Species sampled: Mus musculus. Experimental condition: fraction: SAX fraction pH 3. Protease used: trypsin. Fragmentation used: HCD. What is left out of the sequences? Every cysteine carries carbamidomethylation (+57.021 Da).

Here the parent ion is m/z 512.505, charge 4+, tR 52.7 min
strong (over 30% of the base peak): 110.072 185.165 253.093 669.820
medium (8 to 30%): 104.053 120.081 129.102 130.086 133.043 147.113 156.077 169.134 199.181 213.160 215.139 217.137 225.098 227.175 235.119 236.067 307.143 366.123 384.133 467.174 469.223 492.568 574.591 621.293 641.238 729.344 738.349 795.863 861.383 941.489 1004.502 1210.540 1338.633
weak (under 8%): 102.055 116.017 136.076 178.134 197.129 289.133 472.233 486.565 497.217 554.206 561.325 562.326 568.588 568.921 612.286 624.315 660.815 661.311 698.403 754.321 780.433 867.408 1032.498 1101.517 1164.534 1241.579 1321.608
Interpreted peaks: y1 at 147.113 | y2 at 307.143 | y3 at 467.174 | y4 at 554.206 | y5 at 641.238 | y6 at 754.321 | y7 at 867.408 | y10 at 1241.579 | y10++ at 621.293 | y11 at 1338.633 | y11++ at 669.820 | y12++ at 738.349 | y12+++ at 492.568 | y13++ at 795.863 | y14++ at 861.383 | y14+++ at 574.591 | y15+++ at 612.286 | b2 at 213.160 | y1-H2O at 129.102 | y1-NH3 at 130.086 | y2-H2O at 289.133 | y11-NH3 at 1321.608 | y11-H2O++ at 660.815 | y11-NH3++ at 661.311 | y12-H2O++ at 729.344 | a2 at 185.165 | int. LI-CO at 199.181 | int. DH-CO at 225.098 | int. LI at 227.175 | int. HP at 235.119 | int. DH at 253.093 | int. MDH at 384.133 | int. PSMR at 472.233 | int. IMDH at 497.217 | int. PSMRIL at 698.403 | imm. M at 104.053 | imm. H at 110.072 | imm. C(cam) at 133.043
Ranked matches:
* VLIMDHPSMRILSSCCK, probability 99%
Monoisotopic mass: 2045.9883 Da | Explained intensity: 76% | Cleavages seen: 13 of 16 | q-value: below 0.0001 | Protein: Syntaxin-binding protein 2 (Stxbp2, Q64324) | Organism: Mus musculus | Order not fixed by the main ion series: V1-L2, S8-R10